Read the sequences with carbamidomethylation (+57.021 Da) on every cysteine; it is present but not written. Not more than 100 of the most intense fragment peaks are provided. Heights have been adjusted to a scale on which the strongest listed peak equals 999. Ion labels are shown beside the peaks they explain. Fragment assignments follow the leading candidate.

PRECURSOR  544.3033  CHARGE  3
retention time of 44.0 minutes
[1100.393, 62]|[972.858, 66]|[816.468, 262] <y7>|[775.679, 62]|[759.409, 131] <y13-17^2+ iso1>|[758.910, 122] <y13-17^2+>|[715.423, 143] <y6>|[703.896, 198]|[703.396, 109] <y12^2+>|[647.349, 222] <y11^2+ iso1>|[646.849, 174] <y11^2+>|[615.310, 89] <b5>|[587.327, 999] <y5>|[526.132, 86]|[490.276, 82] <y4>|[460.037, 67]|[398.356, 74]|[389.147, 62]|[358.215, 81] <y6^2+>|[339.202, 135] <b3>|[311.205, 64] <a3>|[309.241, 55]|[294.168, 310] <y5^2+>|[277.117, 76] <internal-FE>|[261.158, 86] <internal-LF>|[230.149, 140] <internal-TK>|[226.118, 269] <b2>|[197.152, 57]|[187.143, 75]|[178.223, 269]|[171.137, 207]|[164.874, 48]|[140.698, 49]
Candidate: PQLFESITKPAFPR
Confidence: secure
PTMs: none | Calculated mass: 1629.8879 Da | Error: +0.1 ppm | Matched intensity: 71% | Bond coverage: 7 of 13

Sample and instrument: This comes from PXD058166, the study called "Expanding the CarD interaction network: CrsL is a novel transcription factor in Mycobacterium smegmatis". This one is from Mycolicibacterium smegmatis. Conditions of this sample: material: cells; genotype: wild type (untagged); time: stationary phase (24 h); medium: Middlebrook 7H9 with 0.2% glycerol and 0.05% Tween 80; extract: anti-FLAG immunoprecipitation eluate. The digesting enzyme was trypsin. Recorded with HCD fragmentation (instrument: Orbitrap Fusion Lumos).